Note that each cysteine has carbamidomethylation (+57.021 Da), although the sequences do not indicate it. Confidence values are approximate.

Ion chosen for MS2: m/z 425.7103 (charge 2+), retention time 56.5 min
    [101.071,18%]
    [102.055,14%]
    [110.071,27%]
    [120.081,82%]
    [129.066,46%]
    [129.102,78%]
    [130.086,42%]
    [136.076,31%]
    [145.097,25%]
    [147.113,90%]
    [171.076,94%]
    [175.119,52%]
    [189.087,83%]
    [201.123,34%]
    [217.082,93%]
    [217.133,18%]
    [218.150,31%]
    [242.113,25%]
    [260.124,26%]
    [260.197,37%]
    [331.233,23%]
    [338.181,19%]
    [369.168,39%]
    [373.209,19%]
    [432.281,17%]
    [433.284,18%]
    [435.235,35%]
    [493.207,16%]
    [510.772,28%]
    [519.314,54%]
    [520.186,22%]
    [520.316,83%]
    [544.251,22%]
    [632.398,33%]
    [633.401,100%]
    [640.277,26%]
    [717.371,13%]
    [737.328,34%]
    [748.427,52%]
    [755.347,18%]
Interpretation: IPFCDAK - 99%
Modified residues: only the fixed ones
Cleavages seen: 5 of 6
Source protein: Stearoyl-CoA desaturase 5 (SCD5, Q86SK9)
Measured neutral mass: 849.406 Da
Explained peaks:
imm. F 120.081
y1-H2O 129.102
y1-NH3 130.086
y1 147.113
y2-NH3 201.123
y2 218.150
y6^2+ 369.168
y4 493.207
internal PFCD 520.186
y5 640.277
y6 737.328
Probably co-isolated: TDISTALK, charge 2, m/z 424.74; its peaks: b2 217.082, y2 260.197, y3 331.233, y4 432.281, y5 519.314, y6 632.398

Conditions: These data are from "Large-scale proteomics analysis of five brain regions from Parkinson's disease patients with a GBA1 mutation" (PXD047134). This one is from Homo sapiens. Sample details: material: brain tissue; clinical group: idiopathic Parkinson's disease. Cleaved with trypsin. The spectra come from Q Exactive HF, and fragmentation was by HCD.